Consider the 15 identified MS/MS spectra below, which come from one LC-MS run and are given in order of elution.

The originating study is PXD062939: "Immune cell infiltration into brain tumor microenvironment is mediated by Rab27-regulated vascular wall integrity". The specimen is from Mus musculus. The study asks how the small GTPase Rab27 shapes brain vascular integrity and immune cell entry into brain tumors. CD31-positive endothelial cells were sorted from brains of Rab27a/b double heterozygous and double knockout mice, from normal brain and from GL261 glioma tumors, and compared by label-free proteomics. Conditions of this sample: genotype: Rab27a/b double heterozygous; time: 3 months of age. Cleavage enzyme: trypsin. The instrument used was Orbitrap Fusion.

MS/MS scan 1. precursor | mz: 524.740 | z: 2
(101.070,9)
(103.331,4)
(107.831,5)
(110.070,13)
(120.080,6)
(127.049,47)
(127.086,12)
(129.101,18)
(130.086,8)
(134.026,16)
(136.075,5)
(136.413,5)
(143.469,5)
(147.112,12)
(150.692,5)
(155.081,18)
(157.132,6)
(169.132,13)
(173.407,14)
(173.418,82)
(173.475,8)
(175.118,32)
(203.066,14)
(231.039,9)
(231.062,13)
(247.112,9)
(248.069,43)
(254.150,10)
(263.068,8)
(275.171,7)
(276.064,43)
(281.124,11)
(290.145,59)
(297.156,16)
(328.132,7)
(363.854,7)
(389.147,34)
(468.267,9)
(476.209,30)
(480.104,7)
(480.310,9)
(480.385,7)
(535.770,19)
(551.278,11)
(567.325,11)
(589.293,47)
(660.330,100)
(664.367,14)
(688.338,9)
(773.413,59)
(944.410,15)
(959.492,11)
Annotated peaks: y1+ 175.118, y2+ 290.145, y4+ 476.209, y5+ 589.293, y6+ 660.330, y7+ 773.413, b2+ 276.064, b3+ 389.147, a2+ 248.069, int(DD-CO) 203.066, int(DD) 231.062
ID: NC[+58.0055]LALADDR
Confidence in the match: probable, 90%
Species: Mus musculus

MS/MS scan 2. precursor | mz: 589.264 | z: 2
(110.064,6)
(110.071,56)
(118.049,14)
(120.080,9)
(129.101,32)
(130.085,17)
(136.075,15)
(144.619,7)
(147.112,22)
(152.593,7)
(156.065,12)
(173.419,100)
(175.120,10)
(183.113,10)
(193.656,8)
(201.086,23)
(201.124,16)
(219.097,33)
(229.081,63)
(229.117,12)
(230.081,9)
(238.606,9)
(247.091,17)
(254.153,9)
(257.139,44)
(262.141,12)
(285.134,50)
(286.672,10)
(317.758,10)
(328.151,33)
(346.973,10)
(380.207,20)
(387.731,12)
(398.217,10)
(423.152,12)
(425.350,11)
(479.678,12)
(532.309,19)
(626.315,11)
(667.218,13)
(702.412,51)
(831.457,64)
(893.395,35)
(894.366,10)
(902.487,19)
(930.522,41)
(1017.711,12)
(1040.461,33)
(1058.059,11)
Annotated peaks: y1+ 147.112, y2+ 262.141, y3+ 423.152, y5+ 667.218, y7+ 893.395, y8+ 1040.461, b2+ 285.134, b3+ 398.217, y1-H2O+ 129.101, y1-NH3+ 130.085, b3-H2O+ 380.207, a2+ 257.139, H immonium 110.071, F immonium 120.080
ID: HFILDEC[+58.0055]DK
Confidence in the match: probable, 90%
Species: Mus musculus

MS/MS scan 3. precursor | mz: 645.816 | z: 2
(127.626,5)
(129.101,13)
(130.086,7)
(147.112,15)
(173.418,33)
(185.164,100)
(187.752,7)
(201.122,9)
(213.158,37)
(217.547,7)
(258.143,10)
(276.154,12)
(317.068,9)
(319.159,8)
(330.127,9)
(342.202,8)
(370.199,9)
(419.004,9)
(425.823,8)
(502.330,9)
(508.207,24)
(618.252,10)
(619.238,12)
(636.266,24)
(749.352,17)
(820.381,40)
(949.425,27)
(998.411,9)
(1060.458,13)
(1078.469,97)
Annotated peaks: y1+ 147.112, y2+ 276.154, y4+ 508.207, y5+ 636.266, y6+ 749.352, y7+ 820.381, y8+ 949.425, y9+ 1078.469, b2+ 213.158, b3+ 342.202, y1-H2O+ 129.101, y1-NH3+ 130.086, y2-H2O+ 258.143, y5-H2O+ 618.252, y5-NH3+ 619.238, y9-H2O+ 1060.458, a2+ 185.164, int(EEA) 330.127
ID: LVEEAIQC[+58.0055]AEK
Confidence in the match: probable, 90%
Species: Mus musculus

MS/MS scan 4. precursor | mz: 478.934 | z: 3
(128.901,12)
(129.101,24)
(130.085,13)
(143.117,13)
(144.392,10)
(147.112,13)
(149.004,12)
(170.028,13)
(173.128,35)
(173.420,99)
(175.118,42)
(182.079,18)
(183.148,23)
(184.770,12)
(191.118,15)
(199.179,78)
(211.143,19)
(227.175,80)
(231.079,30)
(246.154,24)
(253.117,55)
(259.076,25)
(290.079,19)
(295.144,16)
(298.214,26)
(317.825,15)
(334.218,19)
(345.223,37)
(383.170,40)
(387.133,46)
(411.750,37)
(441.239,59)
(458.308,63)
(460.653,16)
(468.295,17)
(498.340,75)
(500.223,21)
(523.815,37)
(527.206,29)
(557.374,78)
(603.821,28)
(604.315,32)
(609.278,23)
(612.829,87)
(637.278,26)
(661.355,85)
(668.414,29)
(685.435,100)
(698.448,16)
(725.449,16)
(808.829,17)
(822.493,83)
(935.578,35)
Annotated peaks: y1+ 175.118, y2+ 246.154, y3+ 345.223, y4+ 458.308, y5+ 557.374, y6+ 685.435, y7+ 822.493, y7++ 411.750, y8+ 935.578, y8++ 468.295, y10++ 612.829, y11++ 661.355, y11+++ 441.239, b2+ 211.143, b4+ 500.223, y6-NH3+ 668.414, y9-NH3++ 523.815, y10-NH3++ 604.315, a2+ 183.148, int(PC[+58.0055]-CO) 231.079, int(PC[+58.0055]) 259.076, int(C[+58.0055]Q) 290.079, int(PC[+58.0055]Q) 387.133, int(PC[+58.0055]QLH) 637.278
ID: LPC[+58.0055]QLHQVIVAR
Confidence in the match: probable, 90%
Species: Mus musculus

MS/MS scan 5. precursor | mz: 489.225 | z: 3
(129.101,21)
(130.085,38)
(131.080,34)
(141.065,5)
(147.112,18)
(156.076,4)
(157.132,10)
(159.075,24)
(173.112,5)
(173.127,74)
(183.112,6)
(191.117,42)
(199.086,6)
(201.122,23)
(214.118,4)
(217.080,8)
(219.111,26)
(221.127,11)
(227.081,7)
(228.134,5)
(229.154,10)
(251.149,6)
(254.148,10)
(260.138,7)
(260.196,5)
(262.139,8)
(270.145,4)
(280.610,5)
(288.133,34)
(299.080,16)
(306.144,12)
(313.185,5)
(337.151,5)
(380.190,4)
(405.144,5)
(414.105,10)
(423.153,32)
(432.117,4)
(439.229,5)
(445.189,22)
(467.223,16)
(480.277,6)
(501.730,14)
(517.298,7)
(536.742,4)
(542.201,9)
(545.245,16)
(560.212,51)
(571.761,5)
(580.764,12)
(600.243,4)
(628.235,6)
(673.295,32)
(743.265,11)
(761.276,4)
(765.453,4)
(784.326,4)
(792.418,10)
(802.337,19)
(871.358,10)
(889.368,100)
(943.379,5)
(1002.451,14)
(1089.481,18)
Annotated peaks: y1+ 147.112, y2+ 262.139, y3+ 423.153, y4+ 560.212, y4++ 280.610, y5+ 673.295, y5++ 337.151, y6+ 802.337, y7+ 889.368, y7++ 445.189, y8+ 1002.451, y8++ 501.730, y9+ 1089.481, y9++ 545.245, y10++ 580.764, b2+ 159.075, b3+ 306.144, y1-H2O+ 129.101, y1-NH3+ 130.085, y3-H2O+ 405.144, y4-H2O+ 542.201, y6-H2O+ 784.326, y7-H2O+ 871.358, y10-H2O++ 571.761, b2-H2O+ 141.065, b3-H2O+ 288.133, a2+ 131.080, int(SL-CO) 173.127, int(SL-H2O) 183.112, int(FA-CO) 191.117, int(SL) 201.122, int(SE) 217.080, int(FA) 219.111, int(LH) 251.149, int(HC[+58.0055]) 299.080, int(ELH) 380.190, int(HC[+58.0055]D) 414.105, int(SELH) 467.223
ID: GTFASLSELHC[+58.0055]DK
Confidence in the match: probable, 90%

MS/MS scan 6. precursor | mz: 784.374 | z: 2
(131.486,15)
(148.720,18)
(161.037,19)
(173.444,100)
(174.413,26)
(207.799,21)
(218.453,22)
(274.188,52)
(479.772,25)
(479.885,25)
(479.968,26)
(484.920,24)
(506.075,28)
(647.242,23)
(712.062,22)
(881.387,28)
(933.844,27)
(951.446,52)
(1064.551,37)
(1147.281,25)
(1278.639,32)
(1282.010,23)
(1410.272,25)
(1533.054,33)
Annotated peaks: y2+ 274.188, y8+ 951.446, y9+ 1064.551, y11+ 1278.639
ID: C[+58.0055]KDVLTGQEFDVR
Confidence in the match: probable, 90%
Species: Mus musculus

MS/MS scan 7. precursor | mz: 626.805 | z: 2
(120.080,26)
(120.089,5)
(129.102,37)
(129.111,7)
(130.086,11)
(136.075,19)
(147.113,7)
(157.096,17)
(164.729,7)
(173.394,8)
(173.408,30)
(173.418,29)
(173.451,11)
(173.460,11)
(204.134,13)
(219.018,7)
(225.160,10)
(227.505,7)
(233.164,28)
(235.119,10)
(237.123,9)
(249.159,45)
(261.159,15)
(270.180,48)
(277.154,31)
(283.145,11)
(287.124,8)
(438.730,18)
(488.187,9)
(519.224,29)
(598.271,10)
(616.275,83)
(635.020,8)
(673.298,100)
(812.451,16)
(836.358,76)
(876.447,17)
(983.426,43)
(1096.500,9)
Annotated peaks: y1+ 147.113, y2+ 204.134, y5+ 519.224, y6+ 616.275, y7+ 673.298, y8+ 836.358, y9+ 983.426, b2+ 157.096, b3+ 270.180, y1-NH3+ 130.086, a2+ 129.102, int(LF-CO) 233.164, int(LF) 261.159, F immonium 120.080, Y immonium 136.075
ID: GVLFYGPPGC[+58.0055]GK
Confidence in the match: probable, 90%
Species: Mus musculus

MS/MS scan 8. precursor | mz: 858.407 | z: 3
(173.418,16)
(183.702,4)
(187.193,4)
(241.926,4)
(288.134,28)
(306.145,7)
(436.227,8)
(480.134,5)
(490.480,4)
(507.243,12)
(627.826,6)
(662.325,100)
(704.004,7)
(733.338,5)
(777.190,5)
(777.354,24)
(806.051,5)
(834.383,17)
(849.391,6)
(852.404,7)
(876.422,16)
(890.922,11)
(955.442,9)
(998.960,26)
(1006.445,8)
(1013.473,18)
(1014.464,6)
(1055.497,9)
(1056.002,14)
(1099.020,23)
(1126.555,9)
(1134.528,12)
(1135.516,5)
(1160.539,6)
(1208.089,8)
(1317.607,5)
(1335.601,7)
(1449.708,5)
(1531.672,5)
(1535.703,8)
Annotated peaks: y3+ 436.227, y5+ 662.325, y6+ 777.354, y7+ 876.422, y8+ 1013.473, y8++ 507.243, y9+ 1126.555, y10++ 627.826, y13++ 834.383, y14++ 890.922, y15++ 955.442, y16++ 998.960, y17++ 1055.497, y18++ 1099.020, y19++ 1134.528, y20++ 1208.089, b3+ 306.145, b15++ 849.391, b3-H2O+ 288.134, parent-H2O+++ 852.404, y17++ isotope 1056.002
ID: GTFASLSELHC[+58.0055]DKLHVDPENFR
Confidence in the match: probable, 90%

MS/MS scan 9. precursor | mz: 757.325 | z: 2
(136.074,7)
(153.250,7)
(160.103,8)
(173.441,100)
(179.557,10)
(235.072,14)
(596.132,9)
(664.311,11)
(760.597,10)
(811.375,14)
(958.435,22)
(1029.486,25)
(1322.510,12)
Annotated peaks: y5+ 664.311, y6+ 811.375, y7+ 958.435, y8+ 1029.486, b2+ 235.072, b11-NH3+ 1322.510, Y immonium 136.074
ID: M[+15.9949]SSYAFFVQTC[+58.0055]R
Confidence in the match: probable, 90%

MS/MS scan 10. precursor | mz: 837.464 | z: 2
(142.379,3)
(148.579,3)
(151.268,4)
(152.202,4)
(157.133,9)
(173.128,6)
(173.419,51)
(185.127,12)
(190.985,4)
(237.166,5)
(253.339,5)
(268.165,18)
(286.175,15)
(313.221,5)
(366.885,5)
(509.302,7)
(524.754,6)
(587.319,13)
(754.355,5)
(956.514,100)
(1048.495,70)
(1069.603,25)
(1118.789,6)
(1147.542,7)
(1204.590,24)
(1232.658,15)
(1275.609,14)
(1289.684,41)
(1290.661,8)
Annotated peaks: y8+ 956.514, y9+ 1069.603, y10+ 1232.658, y11+ 1289.684, b2+ 185.127, b3+ 286.175, b3-H2O+ 268.165, b6-H2O+ 587.319, a2+ 157.133
ID: IATVGYLPTQQDVLR
Confidence in the match: probable, 90%
Molecular formula: C75H124N20O23; Explained intensity: 51%; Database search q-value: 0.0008; Species: Mus musculus

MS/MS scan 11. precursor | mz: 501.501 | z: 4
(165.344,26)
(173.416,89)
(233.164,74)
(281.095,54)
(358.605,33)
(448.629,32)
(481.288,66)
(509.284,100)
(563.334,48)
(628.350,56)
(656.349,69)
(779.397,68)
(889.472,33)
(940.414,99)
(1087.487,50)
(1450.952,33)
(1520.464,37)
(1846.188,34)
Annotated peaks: y4+ 563.334, y6+ 779.397, y7+ 940.414, y8+ 1087.487, b5+ 509.284, b6+ 656.349, a5+ 481.288
ID: RPPSAFFLFC[+58.0055]SEYRPK
Confidence in the match: probable, 90%
Species: Mus musculus

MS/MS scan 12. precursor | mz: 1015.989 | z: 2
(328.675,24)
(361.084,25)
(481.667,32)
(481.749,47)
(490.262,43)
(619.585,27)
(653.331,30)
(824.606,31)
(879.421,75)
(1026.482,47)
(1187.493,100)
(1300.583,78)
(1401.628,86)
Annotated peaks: y5+ 490.262, y6+ 653.331, y8+ 879.421, y9+ 1026.482, y10+ 1187.493, y11+ 1300.583, y12+ 1401.628
ID: ITQSSLTIC[+58.0055]FPEYTGANK
Confidence in the match: probable, 90%
Species: Mus musculus

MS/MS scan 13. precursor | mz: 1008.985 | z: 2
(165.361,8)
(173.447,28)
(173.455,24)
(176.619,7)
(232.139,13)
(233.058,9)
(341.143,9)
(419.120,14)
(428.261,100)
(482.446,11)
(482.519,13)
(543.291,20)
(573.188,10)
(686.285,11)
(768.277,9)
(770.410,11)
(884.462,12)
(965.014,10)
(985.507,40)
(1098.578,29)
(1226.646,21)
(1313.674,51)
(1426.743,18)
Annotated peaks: y2+ 232.139, y4+ 428.261, y5+ 543.291, y7+ 770.410, y8+ 884.462, y9+ 985.507, y10+ 1098.578, y11+ 1226.646, y12+ 1313.674, y13+ 1426.743, b2+ 233.058, b4+ 419.120, b6-H2O+ 573.188, b7-H2O+ 686.285
ID: AC[+58.0055]ADATLSQITNNIDPVGR
Confidence in the match: probable, 90%
Species: Mus musculus

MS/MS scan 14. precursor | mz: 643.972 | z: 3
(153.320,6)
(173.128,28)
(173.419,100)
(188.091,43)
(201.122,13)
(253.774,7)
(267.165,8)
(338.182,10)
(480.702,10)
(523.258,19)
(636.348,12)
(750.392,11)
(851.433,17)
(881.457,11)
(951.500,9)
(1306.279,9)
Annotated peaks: y2+ 338.182, y4+ 523.258, y5+ 636.348, y6+ 750.392, y7+ 851.433, b2+ 201.122, a2+ 173.128
ID: SLDLFNC[+58.0055]EVTNLNAYR
Confidence in the match: probable, 90%
Species: Mus musculus

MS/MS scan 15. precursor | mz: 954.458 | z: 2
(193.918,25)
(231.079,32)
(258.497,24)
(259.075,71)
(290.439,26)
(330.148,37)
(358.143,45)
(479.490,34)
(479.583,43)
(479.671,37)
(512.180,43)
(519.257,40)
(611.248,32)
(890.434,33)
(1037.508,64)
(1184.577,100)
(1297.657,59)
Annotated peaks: y8+ 890.434, y9+ 1037.508, y9++ 519.257, y10+ 1184.577, y11+ 1297.657, b5+ 512.180, b6+ 611.248, int(PC[+58.0055]-CO) 231.079, int(PC[+58.0055]) 259.075, int(PC[+58.0055]V) 358.143
ID: [-17.0265]-QAAPC[+58.0055]VLFFDELDSIAK
Confidence in the match: probable, 90%
Species: Mus musculus